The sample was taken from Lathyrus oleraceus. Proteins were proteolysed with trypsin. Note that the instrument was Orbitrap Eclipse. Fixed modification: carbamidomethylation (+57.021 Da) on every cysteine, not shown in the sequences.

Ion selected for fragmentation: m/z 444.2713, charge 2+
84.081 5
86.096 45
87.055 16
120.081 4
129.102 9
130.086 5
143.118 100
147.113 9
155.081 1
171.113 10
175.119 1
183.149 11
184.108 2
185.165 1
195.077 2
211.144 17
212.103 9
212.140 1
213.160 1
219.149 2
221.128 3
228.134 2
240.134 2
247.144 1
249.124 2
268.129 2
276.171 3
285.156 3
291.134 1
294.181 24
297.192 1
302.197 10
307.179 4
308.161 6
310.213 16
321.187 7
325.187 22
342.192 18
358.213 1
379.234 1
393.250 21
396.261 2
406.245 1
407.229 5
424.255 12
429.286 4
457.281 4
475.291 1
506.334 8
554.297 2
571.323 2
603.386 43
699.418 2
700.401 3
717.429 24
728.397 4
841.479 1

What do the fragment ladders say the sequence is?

With m/z 444.2713 and charge 2+, the precursor has a neutral mass of 886.528 Da.

y ions read from the C-terminal end; the starting point is water plus a proton (19.018):
y1 147.113: +128.095 = K
y2 294.181: +147.068 = F
y3 393.250: +99.069 = V
y4 506.334: +113.084 = L/I
y5 603.386: +97.052 = P
y6 717.429: +114.043 = N
Going from the last y ion to the whole peptide (MH+): 170.11 = a gap that may be A + V, or G + L/I (this step gives no order)

The b series goes from the N-terminus, and its starting value is a proton (1.007):
b2 171.113: +170.106 = a gap that may be A + V, or G + L/I (this step gives no order)
b3 285.156: +114.043 = N

Reading, N- to C-terminus: (170.106 Da)NPLVFK (unresolved stretches are given as masses). Any L could be I.

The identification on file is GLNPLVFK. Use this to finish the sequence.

The gap of 170.106 is GL, calculated 170.106.
Peptide mass: 886.528 Da (calculated).

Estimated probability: 99%
Annotation: {"84.081": "Imm-K-NH3", "86.096": "Imm-L/I", "87.055": "Imm-N", "120.081": "Imm-F", "129.102": "y1-H2O", "130.086": "y1-NH3", "143.118": "a2", "147.113": "y1", "171.113": "b2", "183.149": "int PL-CO", "184.108": "int NP-CO", "185.165": "int LV-CO", "211.144": "int PL", "212.103": "int NP", "213.160": "int LV", "219.149": "int VF-CO", "228.134": "int LN", "247.144": "int VF", "268.129": "b3-NH3", "276.171": "y2-H2O", "285.156": "b3", "294.181": "y2", "302.197": "y5++", "310.213": "int PLV", "325.187": "int LNP", "393.250": "y3", "424.255": "int NPLV", "457.281": "int PLVF", "506.334": "y4", "603.386": "y5", "700.401": "y6-NH3", "717.429": "y6"}